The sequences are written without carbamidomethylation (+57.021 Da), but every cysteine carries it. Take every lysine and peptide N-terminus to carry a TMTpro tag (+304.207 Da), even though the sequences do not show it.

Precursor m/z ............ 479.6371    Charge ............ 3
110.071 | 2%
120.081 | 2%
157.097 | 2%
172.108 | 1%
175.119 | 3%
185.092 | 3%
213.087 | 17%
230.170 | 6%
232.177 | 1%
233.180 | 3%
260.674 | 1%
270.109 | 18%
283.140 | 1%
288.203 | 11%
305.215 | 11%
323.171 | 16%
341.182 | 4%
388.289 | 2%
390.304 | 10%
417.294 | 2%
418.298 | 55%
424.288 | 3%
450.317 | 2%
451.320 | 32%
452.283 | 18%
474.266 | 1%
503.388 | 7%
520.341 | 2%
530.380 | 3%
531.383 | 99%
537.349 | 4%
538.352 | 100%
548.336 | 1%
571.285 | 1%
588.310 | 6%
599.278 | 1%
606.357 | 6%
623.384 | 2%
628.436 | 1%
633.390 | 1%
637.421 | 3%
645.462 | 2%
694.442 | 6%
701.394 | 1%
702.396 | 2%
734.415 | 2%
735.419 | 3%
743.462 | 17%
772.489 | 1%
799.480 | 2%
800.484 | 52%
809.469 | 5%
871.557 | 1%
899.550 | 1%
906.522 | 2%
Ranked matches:
- LLPDGVSK: high, 99%
Modified residues: only the fixed ones; Chemical formula: C53[13C]14H115N11[15N]4O18; Theoretical neutral mass: 1435.8896 Da; Mass error: -0.1 ppm; Bonds covered: 7 of 7; Neutral mass: 1435.889 Da; Order not fixed by the main ion series: none
Peak identities:
| m/z | ion |
|---|---|
| 157.097 | internal GV |
| 185.092 | internal PD-CO |
| 213.087 | internal PD |
| 260.674 | y2-H2O^2+ |
| 270.109 | internal PDG |
| 305.215 | intact tag |
| 390.304 | a1 |
| 418.298 | b1 |
| 451.320 | y1 |
| 503.388 | a2 |
| 520.341 | y2-H2O |
| 531.383 | b2 |
| 538.352 | y2 |
| 628.436 | b3 |
| 637.421 | y3 |
| 694.442 | y4 |
| 743.462 | b4 |
| 772.489 | a5 |
| 800.484 | b5 |
| 809.469 | y5 |
| 871.557 | a6 |
| 899.550 | b6 |
| 906.522 | y6 |
Probable second peptide in the scan: FPGQLNADLR (3+), giving y1 175.119, y2 288.203, y4 474.266, y5 588.310, b3 606.357, y6 701.394, b4 734.415

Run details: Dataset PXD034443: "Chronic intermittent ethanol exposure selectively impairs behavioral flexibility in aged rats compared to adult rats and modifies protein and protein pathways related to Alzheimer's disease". Species sampled: Rattus norvegicus. Proteolysis was carried out with trypsin. These spectra were measured on Q Exactive HF.